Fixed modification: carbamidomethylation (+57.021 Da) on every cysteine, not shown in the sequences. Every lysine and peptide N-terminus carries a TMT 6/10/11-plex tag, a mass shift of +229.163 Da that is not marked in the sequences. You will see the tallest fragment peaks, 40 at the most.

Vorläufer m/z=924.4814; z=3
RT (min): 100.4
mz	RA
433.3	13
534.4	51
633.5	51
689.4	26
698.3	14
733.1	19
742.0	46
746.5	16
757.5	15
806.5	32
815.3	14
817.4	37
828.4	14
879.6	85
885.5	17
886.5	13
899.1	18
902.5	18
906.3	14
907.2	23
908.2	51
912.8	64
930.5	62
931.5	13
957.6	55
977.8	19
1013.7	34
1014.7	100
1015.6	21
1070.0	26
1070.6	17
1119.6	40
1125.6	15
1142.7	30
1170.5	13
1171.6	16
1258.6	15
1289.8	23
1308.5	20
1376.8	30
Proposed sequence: NQGCQLPGSSHSFQGPNLVTGK [99%]
Calculated mass: 2770.4226 Da
Precursor error: -0.1 ppm
Explained intensity: 83%
Bonds covered: 14 of 21
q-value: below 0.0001
From protein: RNA polymerase II-associated protein 1 (RPAP1, Q9BWH6)
Taxon: Homo sapiens
Order taken from the database: N1-C4, P7-S9, P16-N17, G21-K22
Ion assignments: 1014.7: y8 | 879.6: b14(2+) | 930.5: b6 | 957.6: y7 | 534.4: y3 | 633.5: y4 | 908.2: b15(2+) | 742.0: b12(2+) | 1119.6: b19(2+) | 817.4: b5 | 1013.7: b17(2+) | 806.5: b13-H2O(2+) | 1142.7: y9 | 1376.8: y11 | 689.4: b4 | 1070.0: b18(2+) | 1289.8: y10 | 1015.6: y8 M+1 | 733.1: b12-H2O(2+) | 902.5: a6 | 899.1: b15-H2O(2+) | 746.5: y5 | 1171.6: b9 | 1125.6: y9-NH3 | 1258.6: b10 | 757.5: y12(2+) | 815.3: b13(2+) | 698.3: b11(2+) | 433.3: y2 | 1170.5: b20(2+) | 931.5: b6 M+1

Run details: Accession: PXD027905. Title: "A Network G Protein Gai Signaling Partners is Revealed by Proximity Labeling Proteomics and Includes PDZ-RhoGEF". The biological source of the sample is Homo sapiens. Digestion was done with trypsin. Acquisition: CID on Orbitrap Fusion. Fragments were measured at unit resolution, so match them within 0.5 m/z.